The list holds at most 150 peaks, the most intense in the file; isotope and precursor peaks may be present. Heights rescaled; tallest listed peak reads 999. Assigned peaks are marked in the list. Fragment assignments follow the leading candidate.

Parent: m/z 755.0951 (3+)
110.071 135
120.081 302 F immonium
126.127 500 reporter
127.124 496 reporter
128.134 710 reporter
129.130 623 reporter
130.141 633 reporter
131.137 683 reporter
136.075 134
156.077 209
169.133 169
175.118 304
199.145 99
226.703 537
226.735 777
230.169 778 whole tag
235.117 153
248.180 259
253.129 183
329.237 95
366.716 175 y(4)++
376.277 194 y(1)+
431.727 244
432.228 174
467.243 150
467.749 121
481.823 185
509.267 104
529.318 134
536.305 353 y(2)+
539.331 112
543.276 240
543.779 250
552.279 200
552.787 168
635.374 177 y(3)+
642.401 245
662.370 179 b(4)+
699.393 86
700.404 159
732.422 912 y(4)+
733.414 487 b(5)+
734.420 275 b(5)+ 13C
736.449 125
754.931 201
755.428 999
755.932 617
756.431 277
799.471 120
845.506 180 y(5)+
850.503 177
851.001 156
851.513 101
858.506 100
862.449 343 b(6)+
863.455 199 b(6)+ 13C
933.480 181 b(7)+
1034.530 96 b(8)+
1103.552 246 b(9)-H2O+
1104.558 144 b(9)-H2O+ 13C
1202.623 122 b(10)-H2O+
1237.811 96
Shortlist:
1. (+229.16)-FGEVAEATSVVVLPVC(+57.02)K(+229.16), probability 0.99
Error: -2.9 ppm
Share of listed intensity explained: 51%
Backbone bonds with an ion: 10 of 16
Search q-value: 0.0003
Measured neutral mass: 2262.263 Da

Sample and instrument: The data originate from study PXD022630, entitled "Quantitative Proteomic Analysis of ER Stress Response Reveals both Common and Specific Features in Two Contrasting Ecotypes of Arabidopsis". The sample was prepared from Arabidopsis thaliana. Sample conditions: material: whole seedlings. For digestion, trypsin was used. How were the spectra acquired? On Q Exactive, using HCD.